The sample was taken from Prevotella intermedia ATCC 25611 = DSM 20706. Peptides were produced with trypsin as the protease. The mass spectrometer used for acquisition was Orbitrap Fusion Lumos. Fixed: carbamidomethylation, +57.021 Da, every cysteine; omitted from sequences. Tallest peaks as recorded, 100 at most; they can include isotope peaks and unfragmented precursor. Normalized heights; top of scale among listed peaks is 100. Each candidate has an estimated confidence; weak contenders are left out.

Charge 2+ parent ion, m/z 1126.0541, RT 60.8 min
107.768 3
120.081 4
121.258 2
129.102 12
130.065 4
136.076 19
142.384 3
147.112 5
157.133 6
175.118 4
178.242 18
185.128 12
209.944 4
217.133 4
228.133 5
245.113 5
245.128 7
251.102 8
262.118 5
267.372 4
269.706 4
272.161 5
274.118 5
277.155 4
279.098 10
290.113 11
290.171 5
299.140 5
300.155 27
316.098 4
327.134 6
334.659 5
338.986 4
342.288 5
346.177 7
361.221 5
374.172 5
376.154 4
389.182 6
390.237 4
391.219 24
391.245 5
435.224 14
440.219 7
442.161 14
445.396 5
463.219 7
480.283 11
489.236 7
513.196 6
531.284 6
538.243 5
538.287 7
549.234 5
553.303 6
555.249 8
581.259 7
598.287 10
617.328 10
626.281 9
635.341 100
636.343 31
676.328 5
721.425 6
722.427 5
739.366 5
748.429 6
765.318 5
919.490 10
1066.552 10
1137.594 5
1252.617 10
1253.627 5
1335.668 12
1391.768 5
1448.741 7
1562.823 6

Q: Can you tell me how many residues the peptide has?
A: 19 residues long.

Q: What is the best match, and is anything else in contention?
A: ALDYYLLM[Oxidation]DAFGNIPFTE[Methyl]K (confidence 0.90)

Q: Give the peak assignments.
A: 147.112 = y(1), 290.171 = y(2), 391.219 = y(3), 538.287 = y(4), 635.341 = y(5), 748.429 = y(6), 919.490 = y(8), 1066.552 = y(9), 1137.594 = y(10), 1252.617 = y(11), 185.128 = b(2), 300.155 = b(3), 463.219 = b(4), 626.281 = b(5), 739.366 = b(6), 129.102 = y(1)-H2O, 617.328 = y(5)-H2O, 1448.741 = y(13)-CH4SO, 157.133 = a(2), 272.161 = a(3), 435.224 = a(4), 598.287 = a(5), 217.133 = PF-CO internal, 228.133 = NI internal, 245.113 = TE[Methyl] internal, 245.128 = PF internal, 251.102 = DY-CO internal, 277.155 = YL internal, 279.098 = DY internal, 299.140 = YY-CO internal, 327.134 = YY internal, 346.177 = PFT internal, 376.154 = LM[Oxidation]D internal, 390.237 = YLL internal, 440.219 = YYL internal, 442.161 = DYY internal, 489.236 = LLM[Oxidation]D internal, 553.303 = YYLL internal, 555.249 = LDYY internal, 120.081 = immonium F, 136.076 = immonium Y, 636.343 = y(5) isotope, 1253.627 = y(11) isotope

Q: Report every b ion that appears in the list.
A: b2, b3, b4, b5 and b6.

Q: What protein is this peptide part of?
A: RagB/SusD family nutrient uptake outer membrane protein (CTM46_03475, A0A2D3LMG8), residues 158 to 176; it is shared, with other genes numbering 10.